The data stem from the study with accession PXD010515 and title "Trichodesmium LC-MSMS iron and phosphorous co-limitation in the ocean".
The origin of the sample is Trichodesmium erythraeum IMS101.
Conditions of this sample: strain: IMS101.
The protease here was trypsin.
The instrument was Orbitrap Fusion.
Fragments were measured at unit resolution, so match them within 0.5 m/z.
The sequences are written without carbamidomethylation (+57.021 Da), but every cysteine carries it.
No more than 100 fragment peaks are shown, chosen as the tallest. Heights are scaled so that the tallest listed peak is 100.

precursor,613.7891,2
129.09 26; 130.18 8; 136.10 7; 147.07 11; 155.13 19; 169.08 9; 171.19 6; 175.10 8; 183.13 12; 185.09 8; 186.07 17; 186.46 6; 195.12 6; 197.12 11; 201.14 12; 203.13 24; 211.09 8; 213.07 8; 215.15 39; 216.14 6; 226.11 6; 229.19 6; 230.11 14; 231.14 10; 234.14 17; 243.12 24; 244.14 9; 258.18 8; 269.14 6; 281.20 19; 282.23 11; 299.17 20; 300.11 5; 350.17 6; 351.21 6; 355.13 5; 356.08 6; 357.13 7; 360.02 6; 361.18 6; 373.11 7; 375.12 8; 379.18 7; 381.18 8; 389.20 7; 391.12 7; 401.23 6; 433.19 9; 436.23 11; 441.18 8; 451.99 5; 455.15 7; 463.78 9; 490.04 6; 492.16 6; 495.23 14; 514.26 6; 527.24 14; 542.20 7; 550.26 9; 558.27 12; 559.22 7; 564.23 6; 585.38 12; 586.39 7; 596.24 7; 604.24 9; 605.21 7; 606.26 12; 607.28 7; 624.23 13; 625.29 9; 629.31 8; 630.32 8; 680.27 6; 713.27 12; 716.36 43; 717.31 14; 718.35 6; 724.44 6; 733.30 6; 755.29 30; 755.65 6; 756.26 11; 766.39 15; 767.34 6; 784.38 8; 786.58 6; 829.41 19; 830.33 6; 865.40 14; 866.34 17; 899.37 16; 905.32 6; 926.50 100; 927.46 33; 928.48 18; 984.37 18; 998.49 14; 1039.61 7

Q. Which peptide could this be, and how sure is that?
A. LETQMENFSK
Conf.: secure

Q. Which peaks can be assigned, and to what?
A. y1 147.07 | y2 234.14 | y3 381.18 | y4 495.23 | y5 624.23 | y6 755.29 | y8 984.37 | b2 243.12 | y1-H2O 129.09 | y5-H2O 606.26 | y7-H2O 865.40 | y7-NH3 866.34 | b4-NH3 455.15 | b7-NH3 829.41 | a2 215.15 | b7-NH3 isotope 830.33